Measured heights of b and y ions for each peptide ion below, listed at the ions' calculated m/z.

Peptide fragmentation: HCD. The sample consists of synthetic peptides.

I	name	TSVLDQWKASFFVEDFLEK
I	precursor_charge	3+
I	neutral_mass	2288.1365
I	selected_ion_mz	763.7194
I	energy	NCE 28
147.1128 0.162 y_1, 189.0870 0.477 b_2, 288.1554 0.293 b_3,
389.2395 0.092 y_3, 401.2395 0.130 b_4, 513.7607 0.146 y_8++,
516.2664 0.105 b_5, 536.3079 0.178 y_4, 587.2950 0.090 y_9++,
651.3348 0.266 y_5, 730.3770 0.121 y_12++, 780.3774 0.729 y_6,
823.4167 0.228 y_13++, 879.4458 0.805 y_7, 887.4460 0.252 y_14++,
944.9594 0.910 y_15++, 1001.5015 1.000 y_16++, 1026.5143 0.424 y_8,
1051.0356 0.569 y_17++, 1094.5516 0.174 y_18++, 1116.5684 0.134 b_10,
1173.5826 0.157 y_9, 1260.6146 0.117 y_10, 1263.6368 0.178 b_11,
1331.6519 0.278 y_11
END

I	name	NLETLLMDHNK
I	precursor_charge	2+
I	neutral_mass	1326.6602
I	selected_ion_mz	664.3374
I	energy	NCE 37
147.1128 0.108 y_1, 228.1343 1.000 b_2, 261.1557 0.454 y_2,
357.1768 0.428 b_3, 379.1867 0.018 y_6++, 398.2146 0.954 y_3,
458.2245 0.106 b_4, 486.2526 0.012 y_8++, 513.2416 0.392 y_4,
571.3086 0.017 b_5, 607.3159 0.017 y_10++, 644.2820 0.522 y_5,
757.3661 0.627 y_6, 870.4502 0.293 y_7, 971.4979 0.435 y_8,
1100.5405 0.313 y_9
END

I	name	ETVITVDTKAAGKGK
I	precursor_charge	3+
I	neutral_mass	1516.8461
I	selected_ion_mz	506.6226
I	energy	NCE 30
147.1128 0.019 y_1, 204.1343 0.048 y_2, 230.6475 0.002 y_5++,
231.0975 0.056 b_2, 330.1660 0.025 b_3, 330.2136 0.013 y_7++,
332.2292 0.006 y_3, 380.7374 0.107 y_8++, 389.2507 0.029 y_4,
438.2509 0.128 y_9++, 443.2500 0.004 b_4, 460.2878 0.039 y_5,
487.7851 0.199 y_10++, 531.3250 0.101 y_6, 538.3090 1.000 y_11++,
544.2977 0.003 b_5, 594.8510 0.478 y_12++, 644.3852 0.144 y_13++,
659.4199 0.026 y_7, 694.9090 0.018 y_14++, 760.4676 0.034 y_8,
875.4945 0.077 y_9, 974.5629 0.018 y_10, 1075.6106 0.024 y_11
END

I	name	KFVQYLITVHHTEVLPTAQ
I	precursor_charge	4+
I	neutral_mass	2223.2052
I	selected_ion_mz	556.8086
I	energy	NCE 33
147.0764 1.000 y_1, 218.1135 0.215 y_2, 276.1707 0.018 b_2,
319.1612 0.009 y_3, 375.2391 0.026 b_3, 390.2262 0.012 b_6++,
416.2140 0.063 y_4, 503.2976 0.042 b_4, 529.2980 0.021 y_5,
532.9559 0.112 b_13+++, 565.9788 0.100 b_14+++, 603.6735 0.028 b_15+++,
615.3557 0.014 b_10++, 628.3665 0.011 y_6, 650.3546 0.021 y_17+++,
666.3610 0.120 b_5, 683.8851 0.035 b_11++, 693.3860 0.009 b_18+++,
734.4090 0.036 b_12++, 779.4450 0.077 b_6, 798.9303 0.261 b_13++,
848.4645 0.487 b_14++, 892.5291 0.039 b_7, 905.0065 0.316 b_15++,
1229.7041 0.016 b_10
END

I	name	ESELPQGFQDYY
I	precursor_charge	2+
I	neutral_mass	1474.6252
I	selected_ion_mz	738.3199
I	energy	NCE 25
182.0812 0.337 y_1, 217.0819 0.053 b_2, 345.1445 0.161 y_2,
346.1245 0.496 b_3, 459.2086 0.210 b_4, 556.2613 0.027 b_5,
588.2300 0.097 y_4, 684.3199 0.111 b_6, 735.2985 0.030 y_5,
741.3414 0.057 b_7, 792.3199 0.039 y_6, 888.4098 0.142 b_8,
920.3785 0.031 y_7, 1016.4683 0.094 b_9, 1017.4312 1.000 y_8,
1130.5153 0.035 y_9, 1131.4952 0.252 b_10, 1294.5586 0.109 b_11
END

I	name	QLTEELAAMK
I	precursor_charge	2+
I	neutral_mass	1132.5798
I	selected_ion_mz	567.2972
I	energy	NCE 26
147.1128 0.308 y_1, 242.1499 0.301 b_2, 278.1533 0.194 y_2,
349.1904 0.249 y_3, 420.2275 0.265 y_4, 446.7259 0.273 y_8++,
533.3116 0.354 y_5, 662.3542 0.586 y_6, 791.3968 0.421 y_7,
892.4445 1.000 y_8, 1005.5285 0.065 y_9
END